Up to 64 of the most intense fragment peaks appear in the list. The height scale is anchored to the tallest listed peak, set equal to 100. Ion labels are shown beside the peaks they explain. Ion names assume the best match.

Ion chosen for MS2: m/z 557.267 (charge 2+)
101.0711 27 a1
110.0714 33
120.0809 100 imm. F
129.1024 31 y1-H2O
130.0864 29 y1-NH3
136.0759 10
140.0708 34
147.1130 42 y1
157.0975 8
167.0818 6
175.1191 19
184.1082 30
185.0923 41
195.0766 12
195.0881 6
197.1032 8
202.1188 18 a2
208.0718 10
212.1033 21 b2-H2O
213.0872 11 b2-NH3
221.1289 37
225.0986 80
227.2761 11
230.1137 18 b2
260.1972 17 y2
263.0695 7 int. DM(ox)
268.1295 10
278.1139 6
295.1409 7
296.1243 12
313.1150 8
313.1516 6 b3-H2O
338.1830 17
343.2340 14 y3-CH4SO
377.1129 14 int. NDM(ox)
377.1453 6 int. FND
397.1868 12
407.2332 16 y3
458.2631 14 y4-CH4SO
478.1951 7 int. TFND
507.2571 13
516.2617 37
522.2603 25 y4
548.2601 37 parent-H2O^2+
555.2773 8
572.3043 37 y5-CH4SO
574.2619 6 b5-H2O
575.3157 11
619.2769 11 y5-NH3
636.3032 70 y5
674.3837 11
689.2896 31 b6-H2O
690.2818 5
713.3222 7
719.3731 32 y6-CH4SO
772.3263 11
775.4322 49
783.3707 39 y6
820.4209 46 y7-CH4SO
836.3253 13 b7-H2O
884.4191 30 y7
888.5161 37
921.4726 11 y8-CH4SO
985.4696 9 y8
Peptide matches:
#1 QTTFNDM(ox)IK (confidence 99%)
Modified residues: oxidation on M7 | Molecular formula: C47H76N12O17S | Intensity explained: 57% | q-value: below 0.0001

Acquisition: Digestion enzyme: trypsin. Fragmentation mode: HCD.